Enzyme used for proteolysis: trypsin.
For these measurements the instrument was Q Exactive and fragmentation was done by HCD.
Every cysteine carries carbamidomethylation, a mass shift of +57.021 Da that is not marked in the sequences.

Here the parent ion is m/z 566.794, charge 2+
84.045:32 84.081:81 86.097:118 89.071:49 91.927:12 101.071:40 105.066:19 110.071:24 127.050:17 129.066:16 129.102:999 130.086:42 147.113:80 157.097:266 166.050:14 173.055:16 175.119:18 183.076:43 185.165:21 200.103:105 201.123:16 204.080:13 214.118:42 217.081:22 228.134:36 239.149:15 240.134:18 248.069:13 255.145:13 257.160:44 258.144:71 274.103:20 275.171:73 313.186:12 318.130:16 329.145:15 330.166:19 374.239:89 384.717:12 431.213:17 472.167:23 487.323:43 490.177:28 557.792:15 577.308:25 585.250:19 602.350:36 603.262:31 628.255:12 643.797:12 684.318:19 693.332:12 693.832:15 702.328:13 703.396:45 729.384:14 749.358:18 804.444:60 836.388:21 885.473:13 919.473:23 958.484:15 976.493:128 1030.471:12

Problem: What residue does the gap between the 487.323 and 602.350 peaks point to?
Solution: Observed 115.027, residue mass 115.027, matched to aspartate (D).

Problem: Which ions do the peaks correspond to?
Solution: 147.113 y1 +K, 275.171 y2 +Q, 374.239 y3 +V, 487.323 y4 +I, 602.350 y5 +D, 703.396 y6 +T, 804.444 y7 +T, 919.473 y8 +D, 976.493 y9 +G, 157.097 b2 +GV, 214.118 b3 +G, 329.145 b4 +D, 130.086 y1-NH3, 257.160 y2-H2O, 258.144 y2-NH3, 958.484 y9-H2O, 628.255 b7-H2O, 129.102 a2, 557.792 precursor-H2O^2, 173.055 int(GD), 217.081 int(DT), 228.134 int(VQ), 274.103 int(GDT), 318.130 int(DTT), 330.166 int(TDI), 431.213 int(TTDI), 84.045 immonium Q-NH3, 84.081 immonium K-NH3, 86.097 immonium L/I, 101.071 immonium Q

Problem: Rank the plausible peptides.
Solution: GVGDTTDIVQK (99%)

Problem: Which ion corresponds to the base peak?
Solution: At m/z 129.102: a2, corresponding to the first 2 residues (GV), charge 1+, minus CO.

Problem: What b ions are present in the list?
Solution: b2, b3 and b4.